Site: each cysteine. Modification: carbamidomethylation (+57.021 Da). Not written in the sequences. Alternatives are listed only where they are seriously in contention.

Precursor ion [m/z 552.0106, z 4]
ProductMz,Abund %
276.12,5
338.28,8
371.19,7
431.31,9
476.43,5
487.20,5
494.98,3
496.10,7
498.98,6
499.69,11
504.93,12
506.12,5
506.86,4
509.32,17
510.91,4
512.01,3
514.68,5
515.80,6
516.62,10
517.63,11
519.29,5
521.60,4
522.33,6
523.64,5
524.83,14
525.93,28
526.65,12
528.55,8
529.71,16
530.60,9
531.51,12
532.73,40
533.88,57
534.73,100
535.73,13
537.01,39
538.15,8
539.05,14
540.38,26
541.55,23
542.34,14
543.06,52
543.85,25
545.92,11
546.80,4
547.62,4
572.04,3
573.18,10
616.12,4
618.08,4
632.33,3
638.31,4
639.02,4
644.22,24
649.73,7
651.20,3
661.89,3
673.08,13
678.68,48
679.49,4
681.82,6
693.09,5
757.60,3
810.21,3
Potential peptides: {"(+43.01)-ESTEEKPKDAADGEAKAEEK": "30%"}
Measured neutral mass: 2204.013 Da
Interpreted peaks: [(534.73, "b15^3"), (678.68, "y19^3"), (644.22, "b18^3"), (529.71, "y15^3"), (431.31, "y8^2"), (338.28, "y6^2"), (276.12, "y2")]

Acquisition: The sample analysed here came from Mus musculus. For digestion, trypsin was used. Mass spectrometer: Orbitrap Fusion ETD. Fragmentation method: CID. Fragment masses are of low resolution, good to about 0.5 m/z.